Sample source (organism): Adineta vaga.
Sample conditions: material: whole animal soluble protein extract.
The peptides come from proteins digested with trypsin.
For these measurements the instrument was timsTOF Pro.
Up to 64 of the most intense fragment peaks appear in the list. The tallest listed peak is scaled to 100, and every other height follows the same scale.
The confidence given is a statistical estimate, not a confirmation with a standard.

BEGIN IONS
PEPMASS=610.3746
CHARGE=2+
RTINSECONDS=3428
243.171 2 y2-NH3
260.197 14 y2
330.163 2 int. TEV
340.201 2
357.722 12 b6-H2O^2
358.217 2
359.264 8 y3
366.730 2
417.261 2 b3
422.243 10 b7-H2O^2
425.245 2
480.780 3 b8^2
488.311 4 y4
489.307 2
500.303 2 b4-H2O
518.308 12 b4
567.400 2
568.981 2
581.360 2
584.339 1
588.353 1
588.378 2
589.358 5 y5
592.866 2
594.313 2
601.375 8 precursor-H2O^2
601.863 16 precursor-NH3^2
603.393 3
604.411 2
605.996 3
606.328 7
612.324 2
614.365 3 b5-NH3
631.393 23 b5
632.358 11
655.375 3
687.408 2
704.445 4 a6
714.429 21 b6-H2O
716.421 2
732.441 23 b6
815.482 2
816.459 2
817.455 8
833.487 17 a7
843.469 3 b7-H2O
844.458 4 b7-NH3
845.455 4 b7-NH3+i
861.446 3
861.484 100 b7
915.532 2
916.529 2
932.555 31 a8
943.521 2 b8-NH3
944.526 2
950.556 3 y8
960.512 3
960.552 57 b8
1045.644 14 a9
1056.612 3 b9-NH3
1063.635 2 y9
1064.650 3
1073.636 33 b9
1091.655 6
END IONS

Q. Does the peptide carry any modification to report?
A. Negative.

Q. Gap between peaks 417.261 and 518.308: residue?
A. Between the peaks lies a gap of 101.047, matching threonine (T), for which the residue mass is 101.048.

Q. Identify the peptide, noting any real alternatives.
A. RLFTLTEVLK (confidence 99%)

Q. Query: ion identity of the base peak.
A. mz=861.484; ion=b7; description=the first 7 residues (RLFTLTE), charge 1+

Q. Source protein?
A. Uncharacterized protein (EDS130_LOCUS27060, A0A814YSF9, Adineta ricciae), residues 470 to 479; it is shared, with other genes numbering 9.

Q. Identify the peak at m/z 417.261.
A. m/z 417.261, ion b3, the first 3 residues (RLF), charge 1+.

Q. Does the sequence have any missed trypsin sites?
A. Number missed: 1, directly after R1.